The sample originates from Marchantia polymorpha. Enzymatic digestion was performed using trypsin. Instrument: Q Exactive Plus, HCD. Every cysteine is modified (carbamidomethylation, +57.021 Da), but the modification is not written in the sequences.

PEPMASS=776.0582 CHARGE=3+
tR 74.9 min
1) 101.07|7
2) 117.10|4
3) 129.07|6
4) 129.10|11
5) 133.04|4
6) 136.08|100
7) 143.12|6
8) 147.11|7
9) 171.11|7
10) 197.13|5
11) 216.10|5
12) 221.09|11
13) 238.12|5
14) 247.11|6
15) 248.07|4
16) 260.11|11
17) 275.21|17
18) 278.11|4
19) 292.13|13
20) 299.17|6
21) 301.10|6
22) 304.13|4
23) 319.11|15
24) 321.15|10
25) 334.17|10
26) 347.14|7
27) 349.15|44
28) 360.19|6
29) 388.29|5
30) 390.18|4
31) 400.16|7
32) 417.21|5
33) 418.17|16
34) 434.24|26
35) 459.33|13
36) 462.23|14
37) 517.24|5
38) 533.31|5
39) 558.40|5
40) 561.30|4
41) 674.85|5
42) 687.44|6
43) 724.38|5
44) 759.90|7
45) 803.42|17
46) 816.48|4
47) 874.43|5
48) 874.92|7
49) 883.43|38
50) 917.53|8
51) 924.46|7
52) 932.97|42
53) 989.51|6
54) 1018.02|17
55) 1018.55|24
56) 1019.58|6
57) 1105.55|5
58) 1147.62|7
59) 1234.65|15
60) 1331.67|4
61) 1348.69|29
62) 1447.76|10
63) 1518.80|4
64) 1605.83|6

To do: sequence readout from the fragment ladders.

The precursor appears at m/z 776.0582 with charge 3+; its neutral mass is 2325.153 Da.

The y ions, taken from the C-terminus, build up from water plus a proton (19.018):
y1 147.11: +128.09 = K
y2 275.21: +128.10 = K
y3 388.29: +113.08 = L/I
y4 459.33: +71.04 = A
y5 558.40: +99.07 = V
y6 687.44: +129.04 = E
y7 816.48: +129.04 = E
y8 917.53: +101.05 = T
y10 1147.62: +230.09 = a gap that may be E + T, or M + V (this step gives no order)
y11 1234.65: +87.03 = S
y12 1348.69: +114.04 = N
y13 1447.76: +99.07 = V
y14 1518.80: +71.04 = A
y15 1605.83: +87.03 = S
Remaining mass between the last y ion and MH+: 720.33 = residues left unassigned

b series from the N-terminal end, starting value H+ (1.007):
b? 129.07: +128.06 = a gap that may be Q, or A + G (this step gives no order)
b? 292.13: +163.06 = Y
b? 349.15: +57.02 = G
b? 462.23: +113.08 = L/I
b? 561.30: +99.07 = V

Joining the ladders at b 561.30 and y 1605.83: 160.04 = C(+57.02)

Together the steps give [128.06]YGLVCSAVNS[230.09]TEEVALKK, with each open stretch written as its mass. Mass does not tell L from I, so L stands for either.

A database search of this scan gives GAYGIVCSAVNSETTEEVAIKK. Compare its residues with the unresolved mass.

128.06 Da is GA, whose residues add up to 128.059.
230.09 Da is ET, whose residues add up to 230.090.
Its calculated mass is 2325.152 Da, and the precursor gives 2325.153.

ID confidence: 99%
Peak labels: 136.08 is imm. Y, 349.15 is b4, 932.97 is y17++, 883.43 is y16++, 1348.69 is y12, 434.24 is a5, 803.42 is y15++, 1018.02 is y19++, 275.21 is y2, 418.17 is int(VCSA), 319.11 is int(CSA), 1234.65 is y11, 462.23 is b5, 459.33 is y4, 292.13 is b3, 129.10 is y1-H2O, 260.11 is int(VC), 221.09 is int(YG), 334.17 is int(YGI), 1447.76 is y13, 321.15 is a4, 917.53 is y8, 1147.62 is y10, 924.46 is y17-NH3++, 101.07 is a2, 874.92 is y16-NH3++, 759.90 is y14++, 147.11 is y1, 347.14 is int(VCS), 171.11 is int(GI), 1605.83 is y15, 989.51 is y18++, 143.12 is int(GI-CO), 129.07 is b2, 301.10 is int(CSA-H2O), 687.44 is y6, 674.85 is y12++, 388.29 is y3, 558.40 is y5, 874.43 is y16-H2O++, 533.31 is a6, 724.38 is y13++, 816.48 is y7, 133.04 is imm. C(cam), 1518.80 is y14, 561.30 is b6, 248.07 is int(CS), 1331.67 is y12-NH3